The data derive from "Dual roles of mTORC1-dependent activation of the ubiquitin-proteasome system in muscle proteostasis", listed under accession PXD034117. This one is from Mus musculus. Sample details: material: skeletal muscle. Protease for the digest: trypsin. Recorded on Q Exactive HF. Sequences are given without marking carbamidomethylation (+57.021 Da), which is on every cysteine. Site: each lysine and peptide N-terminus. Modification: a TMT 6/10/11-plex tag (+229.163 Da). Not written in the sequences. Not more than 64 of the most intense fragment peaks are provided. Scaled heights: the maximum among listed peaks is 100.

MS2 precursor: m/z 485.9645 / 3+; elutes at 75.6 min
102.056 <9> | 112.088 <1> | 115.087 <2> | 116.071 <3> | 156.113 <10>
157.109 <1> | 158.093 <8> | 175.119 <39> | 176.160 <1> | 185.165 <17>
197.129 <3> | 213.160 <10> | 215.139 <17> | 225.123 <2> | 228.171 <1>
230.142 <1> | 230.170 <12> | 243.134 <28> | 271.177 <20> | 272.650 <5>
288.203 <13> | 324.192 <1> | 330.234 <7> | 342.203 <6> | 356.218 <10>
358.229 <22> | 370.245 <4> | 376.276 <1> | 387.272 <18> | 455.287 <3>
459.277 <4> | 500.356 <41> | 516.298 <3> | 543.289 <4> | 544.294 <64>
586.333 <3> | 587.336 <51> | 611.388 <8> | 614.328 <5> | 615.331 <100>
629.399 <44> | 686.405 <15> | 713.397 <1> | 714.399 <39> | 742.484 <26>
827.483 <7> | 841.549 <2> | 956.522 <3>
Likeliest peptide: QEGAVLELVIR
Match confidence: confident
Next best: nothing close
Mods: only the fixed ones | Calculated monoisotopic mass: 1454.8660 Da | Intensity explained: 94% | Cleavages seen: 9 of 10 | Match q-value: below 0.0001 | Species: Mus musculus | Order taken from the database: E2-G3
Peak annotations: 102.056 (immonium E); 112.088 (immonium R-NH3); 157.109 (y(1)-H2O); 158.093 (y(1)-NH3); 175.119 (y(1)); 185.165 (int. VL-CO); 213.160 (int. VL); 215.139 (int. LE-CO); 225.123 (int. LE-H2O); 230.170 (intact tag); 243.134 (int. LE); 271.177 (y(2)-NH3); 288.203 (y(2)); 324.192 (int. VLE-H2O); 330.234 (a(1)); 342.203 (int. VLE); 356.218 (int. LEL); 358.229 (b(1)); 370.245 (y(3)-NH3); 387.272 (y(3)); 455.287 (int. VLEL); 459.277 (a(2)); 500.356 (y(4)); 516.298 (a(3)); 544.294 (b(3)); 587.336 (a(4)); 611.388 (y(5)-H2O); 615.331 (b(4)); 629.399 (y(5)); 686.405 (a(5)); 714.399 (b(5)); 742.484 (y(6)); 827.483 (b(6)); 841.549 (y(7)); 956.522 (b(7))